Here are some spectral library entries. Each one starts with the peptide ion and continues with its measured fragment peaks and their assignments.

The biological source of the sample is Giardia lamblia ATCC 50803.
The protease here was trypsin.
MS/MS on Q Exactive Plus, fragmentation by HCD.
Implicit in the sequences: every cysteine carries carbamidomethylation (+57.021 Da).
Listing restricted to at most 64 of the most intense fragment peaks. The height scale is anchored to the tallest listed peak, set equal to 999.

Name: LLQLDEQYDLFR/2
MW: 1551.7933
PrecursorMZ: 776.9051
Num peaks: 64
110.07 508
120.08 999 imm F
129.10 441
130.05 187
130.09 100
133.06 220
136.08 893 imm Y
143.12 179
147.08 290
147.11 331
157.13 104
159.09 209
169.13 195
173.13 197
175.12 692 y1
183.15 101
185.17 306
187.14 259
197.13 363
199.11 147
199.18 851 a2
200.14 194
201.12 362
211.14 150
213.16 141
214.16 225
215.14 393
216.10 105
217.13 185
227.17 435 b2
229.12 179
242.15 352
243.13 223
244.09 188
328.17 478
344.20 364
355.24 466 b3
357.17 181 internal QLD
359.17 168
435.27 251 y3
447.24 243
475.24 234
550.30 201 y4
609.33 226
654.81 353 y10-H2O^2+
690.38 295
713.36 282 y5
803.46 243
835.43 232
841.43 175 y6
932.51 362
960.47 194
970.46 250 y7
1053.60 201
1054.61 255
1063.54 463
1079.55 359
1085.49 715 y8
1176.63 220
1198.57 753 y9
1200.59 172
1226.62 241
1309.61 248 y10-NH3
1326.63 374 y10
Probability correct: 99%

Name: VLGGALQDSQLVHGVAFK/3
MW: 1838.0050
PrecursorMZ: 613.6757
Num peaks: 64
129.10 156 y1-H2O
130.09 97 y1-NH3
131.12 46
136.08 104
143.12 113 internal LG-CO
147.11 159 y1
157.13 52 internal AL-CO
171.11 96 internal LG
185.13 67 internal AL
185.16 999 a2
186.09 188 internal GGA
196.14 80
197.13 135
199.18 79
201.12 78
204.13 201
213.16 284 b2
214.15 151 internal LQ-CO
215.14 53
224.14 64
225.12 52
227.18 63
228.13 92 internal LGG
242.15 200 internal LQ
243.13 53
244.09 75 internal QD
271.18 187
294.18 110 y2
299.17 183 internal LGGA
319.16 185
338.21 60
355.23 55
357.18 63 internal LQD
365.22 160 y3
466.23 69
521.31 174 y5
580.31 52
600.29 134
600.81 104
601.32 58
604.80 172
629.29 96
655.84 56 y12-H2O^2+
656.34 123 y12-NH3^2+
658.37 309 y6
664.85 105 y12^2+
721.39 142 y13^2+
744.32 116
757.44 164 y7
805.42 58 y16-NH3^2+
813.93 357 y16^2+
855.35 90
870.52 99 y8
870.97 61
872.38 80
985.46 140
999.48 52
1005.46 54
1085.61 126 y10
1106.55 55
1199.57 58
1200.63 247 y11
1311.68 77 y12-NH3
1328.70 122 y12
Probability correct: 99%

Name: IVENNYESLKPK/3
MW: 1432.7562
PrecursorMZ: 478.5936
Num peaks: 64
101.07 71
102.06 230 imm E
105.07 67
110.07 283
115.09 54
120.08 999
129.10 997 y1-H2O
130.09 106 y1-NH3
133.06 51
136.08 672 imm Y
143.12 51
147.11 210 y1
157.13 66
173.13 127
175.12 141
185.13 67
185.16 834 a2
201.12 184
213.16 279 b2
217.12 51
219.15 53
226.08 104
226.12 72
226.15 160 y2-H2O
228.13 101
229.12 105
242.19 59
244.09 90
244.13 51
244.17 612 y2
262.14 81
339.20 62
340.12 127 internal ENN-H2O
356.23 173
358.14 77 internal ENN
372.26 149 y3
390.23 148
460.20 114
469.31 130
485.34 60 y4
505.26 97
546.79 64 y9^2+
566.33 153
570.28 82 b5
572.38 282 y5
583.36 295
588.30 50
593.79 56
602.30 135 y10-H2O^2+
606.31 616
611.31 137 y10^2+
617.33 52
660.84 72 y11^2+
683.41 65 y6-H2O
701.42 282 y6
705.38 186
708.37 68
713.40 79
730.42 274
852.45 72
864.48 93 y7
966.48 52
978.53 65 y8
1092.56 55 y9
Probability correct: 99%

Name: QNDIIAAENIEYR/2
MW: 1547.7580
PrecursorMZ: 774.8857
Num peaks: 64
110.07 84
120.08 84
129.10 102
133.04 42
136.08 104 imm Y
147.11 43
169.13 36
175.12 187 y1
181.06 34
185.13 31 internal IA
185.16 59
197.13 35
198.09 73
199.18 33
201.12 54 internal DI-CO
209.10 57
225.10 69 b2-H2O
226.08 143 b2-NH3
229.12 36 internal DI
230.08 33 internal ND
230.11 33
243.11 136 b2
243.13 34 internal IE
256.17 45 internal IAA
259.09 39
280.10 34
324.08 48
338.18 189 y2
340.12 234 b3-H2O
341.11 262 b3-NH3
343.16 76 internal NDI
358.14 362 b3
408.19 71
409.17 77
425.21 53
426.20 383
443.22 67 a4
453.21 156 b4-H2O
454.19 278 b4-NH3
467.23 72 y3
471.22 199 b4
566.29 62 b5-H2O
567.28 92 b5-NH3
578.31 48
580.31 32 y4
638.31 39 b6-NH3
694.35 136 y5
709.34 38
757.37 45
765.88 286 parent-H2O^2+
810.39 31
823.39 205 y6
876.41 32
894.43 420 y7
925.42 33
934.52 30
957.93 62
965.47 999 y8
974.52 43
1058.52 32
1078.55 701 y9
1191.64 130 y10
1193.62 45
1306.67 155 y11
Probability correct: 99%

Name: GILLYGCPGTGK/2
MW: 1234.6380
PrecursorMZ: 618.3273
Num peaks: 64
86.10 999 imm L/I
87.06 42
88.04 40
101.07 71
102.06 93
104.05 45
110.07 138
120.08 189
129.07 31
129.10 202 y1-H2O
130.09 52 y1-NH3
133.04 58 imm C(cam)
136.08 213 imm Y
141.10 44
143.12 148 a2
147.11 103 y1
155.08 29 internal PG
157.13 53
159.08 42 internal GT
169.10 71
171.11 142 b2
173.13 109
175.12 121
183.15 28
185.13 31
185.16 62
186.12 271 y2-H2O
187.11 53 y2-NH3
187.14 41
189.09 36
197.13 41
199.07 30
199.18 109 internal IL-CO
201.12 90
213.16 33
214.12 131
215.14 84
216.10 50 internal GTG
217.08 74
227.18 69 internal IL
228.13 30
229.12 34
233.17 43
239.18 31
243.13 60
249.16 29
270.18 29
276.10 35
284.20 149 b3
304.16 38
310.18 34
343.16 83
369.18 31
459.26 124 y5
601.28 35 y6-H2O
642.32 30
676.31 81 y7
710.37 47
764.34 50
781.41 82
839.37 137 y8
894.49 49
952.45 62 y9
1023.54 93
Probability correct: 99%

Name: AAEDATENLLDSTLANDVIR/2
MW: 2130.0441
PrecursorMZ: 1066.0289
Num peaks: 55
165.66 30
168.07 156
175.12 226 y1
186.08 53
197.05 45
201.09 39 internal AE
204.09 360
212.10 42
216.10 42
261.16 39
283.14 35
288.12 34 internal DAT
288.20 55 y2
290.09 69
301.15 41
310.77 36
316.12 52 internal AED
351.17 32
351.63 33
355.23 40
366.14 127
381.14 34
387.15 85 b4
387.27 156 y3
430.19 38
455.08 32
458.18 35
467.25 36
502.30 78 y4
514.22 60
528.20 66
541.23 71 b6-H2O
559.24 139 b6
607.31 38
616.34 187 y5
670.27 66 b7-H2O
687.38 461 y6
784.31 51 b8-H2O
800.46 292 y7
812.00 41
832.79 45
898.38 76 b9-NH3
901.51 238 y8
915.39 235
986.52 207
988.53 617 y9
1011.46 47 b10-NH3
1103.57 922 y10
1216.65 999 y11
1329.74 281 y12
1443.78 427 y13
1483.23 43
1572.82 233 y14
1591.84 59
1673.87 235 y15
Probability correct: 99%